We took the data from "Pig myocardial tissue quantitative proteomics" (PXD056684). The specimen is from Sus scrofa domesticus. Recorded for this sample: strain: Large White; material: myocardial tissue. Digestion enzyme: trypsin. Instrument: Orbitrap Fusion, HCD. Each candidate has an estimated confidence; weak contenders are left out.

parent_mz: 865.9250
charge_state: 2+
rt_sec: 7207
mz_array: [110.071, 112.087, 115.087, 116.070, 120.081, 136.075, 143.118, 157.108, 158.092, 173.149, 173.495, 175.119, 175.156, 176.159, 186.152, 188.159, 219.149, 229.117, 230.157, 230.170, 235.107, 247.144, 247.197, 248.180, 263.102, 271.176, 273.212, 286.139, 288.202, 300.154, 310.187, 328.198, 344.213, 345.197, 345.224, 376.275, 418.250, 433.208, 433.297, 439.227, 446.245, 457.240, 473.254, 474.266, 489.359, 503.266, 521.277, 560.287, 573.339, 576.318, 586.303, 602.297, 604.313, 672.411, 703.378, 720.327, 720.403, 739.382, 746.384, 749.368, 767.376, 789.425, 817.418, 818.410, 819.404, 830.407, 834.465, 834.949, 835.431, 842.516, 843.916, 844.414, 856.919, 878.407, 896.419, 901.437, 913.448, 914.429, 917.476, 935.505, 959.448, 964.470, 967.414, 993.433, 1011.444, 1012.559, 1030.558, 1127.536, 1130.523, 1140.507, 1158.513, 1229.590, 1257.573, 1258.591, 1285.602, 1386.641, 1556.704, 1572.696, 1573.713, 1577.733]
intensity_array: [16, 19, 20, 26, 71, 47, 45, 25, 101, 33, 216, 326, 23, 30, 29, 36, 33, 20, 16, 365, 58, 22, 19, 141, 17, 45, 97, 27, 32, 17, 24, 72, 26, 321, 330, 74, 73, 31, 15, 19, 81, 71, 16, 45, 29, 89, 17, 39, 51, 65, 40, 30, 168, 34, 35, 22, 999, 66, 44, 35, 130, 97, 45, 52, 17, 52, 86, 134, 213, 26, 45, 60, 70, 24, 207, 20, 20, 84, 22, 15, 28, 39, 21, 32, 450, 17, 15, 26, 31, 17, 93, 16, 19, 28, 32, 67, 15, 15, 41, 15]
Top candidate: [TMT6plex]-DTGTYEDFVEGLR (secure)
Monoisotopic mass: 1729.8362 Da
Share of listed intensity explained: 72%
Bonds covered: 12 of 12
Stretches of unproven order: none
Annotation:
| m/z | ion |
|---|---|
| 112.087 | Imm-R-NH3 |
| 120.081 | Imm-F |
| 136.075 | Imm-Y |
| 157.108 | y1-H2O |
| 158.092 | y1-NH3 |
| 175.119 | y1 |
| 219.149 | internal FV-CO |
| 229.117 | internal VE |
| 230.170 | tag ion |
| 235.107 | internal DF-CO |
| 247.144 | internal FV |
| 263.102 | internal DF |
| 271.176 | y2-NH3 |
| 286.139 | internal VEG |
| 288.202 | y2 |
| 300.154 | internal EGL |
| 328.198 | y3-NH3 |
| 345.197 | b1 |
| 345.224 | y3 |
| 418.250 | a2 |
| 433.208 | internal FVEG |
| 446.245 | b2 |
| 457.240 | y4-NH3 |
| 474.266 | y4 |
| 503.266 | b3 |
| 573.339 | y5 |
| 576.318 | a4 |
| 586.303 | b4-H2O |
| 604.313 | b4 |
| 703.378 | y6-NH3 |
| 720.403 | y6 |
| 739.382 | a5 |
| 749.368 | b5-H2O |
| 767.376 | b5 |
| 817.418 | y7-H2O |
| 818.410 | y7-NH3 |
| 835.431 | y7 |
| 856.919 | precursor-H2O²⁺ |
| 878.407 | b6-H2O |
| 896.419 | b6 |
| 964.470 | y8 |
| 993.433 | b7-H2O |
| 1011.444 | b7 |
| 1127.536 | y9 |
| 1130.523 | a8 |
| 1140.507 | b8-H2O |
| 1158.513 | b8 |
| 1229.590 | a9 |
| 1257.573 | b9 |
| 1285.602 | y11 |